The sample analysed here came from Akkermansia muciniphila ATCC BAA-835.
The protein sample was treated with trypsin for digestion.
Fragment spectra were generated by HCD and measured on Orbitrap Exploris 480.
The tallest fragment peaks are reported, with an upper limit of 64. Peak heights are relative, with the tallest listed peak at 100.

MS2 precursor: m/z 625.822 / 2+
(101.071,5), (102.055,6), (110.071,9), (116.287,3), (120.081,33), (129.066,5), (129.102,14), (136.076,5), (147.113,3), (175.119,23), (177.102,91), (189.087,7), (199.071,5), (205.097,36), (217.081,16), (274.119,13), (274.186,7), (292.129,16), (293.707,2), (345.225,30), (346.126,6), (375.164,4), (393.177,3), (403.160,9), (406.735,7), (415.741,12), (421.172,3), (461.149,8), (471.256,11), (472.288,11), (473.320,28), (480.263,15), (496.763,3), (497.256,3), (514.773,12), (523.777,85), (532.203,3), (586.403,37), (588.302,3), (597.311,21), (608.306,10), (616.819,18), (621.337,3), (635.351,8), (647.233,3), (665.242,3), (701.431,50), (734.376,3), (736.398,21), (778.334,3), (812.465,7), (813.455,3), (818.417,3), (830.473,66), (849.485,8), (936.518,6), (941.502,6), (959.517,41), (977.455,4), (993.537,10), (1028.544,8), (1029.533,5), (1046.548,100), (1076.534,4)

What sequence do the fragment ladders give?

Precursor record: m/z 625.822 | charge 2+ | neutral mass 1249.629 Da.

We read the y series from the C-terminus, starting from water plus a proton (19.018):
y1 175.119: +156.101 = R
y2 274.186: +99.067 = V
y3 345.225: +71.039 = A
y4 473.320: +128.095 = K
y5 586.403: +113.083 = L/I
y6 701.431: +115.028 = D
y7 830.473: +129.042 = E
y8 959.517: +129.044 = E
y9 1046.548: +87.031 = S
Spacing between the final y ion and MH+: 204.09 = maybe F + G; order not shown

b series from the N-terminal end, starting value H+ (1.007):
b2 205.097: +204.090 = maybe F + G; order not shown
b3 292.129: +87.032 = S
b4 421.172: +129.043 = E
b6 665.242: +244.070 = maybe D + E, or M(+15.99) + P; order not shown
b? 977.455: +312.213 = possibly R + R
b? 1076.534: +99.079 = V
Going from the last b ion to the whole peptide (MH+ minus water): 156.09 = R

Partial sequence: <gap 204.090>SEEDLKAVR. I and L are not distinguished.

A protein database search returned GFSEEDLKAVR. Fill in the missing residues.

Gap 204.090 -> GF (204.090)
The whole peptide comes to 1249.630 Da, against 1249.629 measured.

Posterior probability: 99%
Identified fragments:
| m/z | ion |
|---|---|
| 102.055 | Imm-E |
| 120.081 | Imm-F |
| 175.119 | y1 |
| 177.102 | a2 |
| 189.087 | SE-CO internal |
| 199.071 | SE-H2O internal |
| 205.097 | b2 |
| 217.081 | SE internal |
| 274.119 | b3-H2O |
| 274.186 | y2 |
| 292.129 | b3 |
| 293.707 | y5^2 |
| 345.225 | y3 |
| 346.126 | SEE internal |
| 393.177 | a4 |
| 403.160 | b4-H2O |
| 406.735 | y7-H2O^2 |
| 415.741 | y7^2 |
| 421.172 | b4 |
| 461.149 | SEED internal |
| 471.256 | y8-H2O^2 |
| 473.320 | y4 |
| 480.263 | y8^2 |
| 514.773 | y9-H2O^2 |
| 523.777 | y9^2 |
| 532.203 | b5-H2O |
| 586.403 | y5 |
| 588.302 | y10-H2O^2 |
| 597.311 | y10^2 |
| 616.819 | precursor-H2O^2 |
| 647.233 | b6-H2O |
| 665.242 | b6 |
| 701.431 | y6 |
| 812.465 | y7-H2O |
| 813.455 | y7-NH3 |
| 830.473 | y7 |
| 941.502 | y8-H2O |
| 959.517 | y8 |
| 977.455 | b9 |
| 1028.544 | y9-H2O |
| 1046.548 | y9 |
| 1076.534 | b10 |
Likely also present: GAEGSITYPTVR [z=2] - b2 129.066, y4 472.288, y5 635.351, y6 736.398, y7 849.485, y8 936.518, y9 993.537